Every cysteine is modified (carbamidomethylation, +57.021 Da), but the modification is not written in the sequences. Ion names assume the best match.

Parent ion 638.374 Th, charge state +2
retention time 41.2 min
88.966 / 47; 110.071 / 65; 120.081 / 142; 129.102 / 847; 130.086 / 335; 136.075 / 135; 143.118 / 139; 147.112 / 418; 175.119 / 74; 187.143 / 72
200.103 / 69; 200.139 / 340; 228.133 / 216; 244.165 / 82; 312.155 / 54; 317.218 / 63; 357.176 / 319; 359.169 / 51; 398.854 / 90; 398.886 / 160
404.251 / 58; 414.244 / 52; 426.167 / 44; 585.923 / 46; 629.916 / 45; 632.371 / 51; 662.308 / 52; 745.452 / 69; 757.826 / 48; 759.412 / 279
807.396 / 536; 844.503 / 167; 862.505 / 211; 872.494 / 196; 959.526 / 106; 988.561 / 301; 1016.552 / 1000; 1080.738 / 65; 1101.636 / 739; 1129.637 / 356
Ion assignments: {"imm(F)": 120.081, "y_1-H2O": 129.102, "y_1-NH3": 130.086, "a_2": 143.118, "y_1": 147.112, "y_3": 317.218, "y_4": 404.251, "b_4": 414.244, "b_7": 759.412, "y_8-H2O": 844.503, "y_8": 862.505, "b_8": 872.494, "b_9": 959.526, "a_10": 988.561, "b_10": 1016.552, "a_11": 1101.636, "b_11": 1129.637}
Proposed sequence: AVSRPTFISGLK, 99%
PTMs: none; Molecular formula: C58H98N16O16; Calculated mass: 1274.7347 Da; Backbone bonds with an ion: 6 of 11; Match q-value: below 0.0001; Observed mass: 1274.733 Da

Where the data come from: Species: Schistosoma mansoni. Conditions of this sample: material: esophageal fragment of adult worm; time: adult, 45 days after mouse infection. The peptides come from proteins digested with trypsin. The instrument was Q Exactive HF.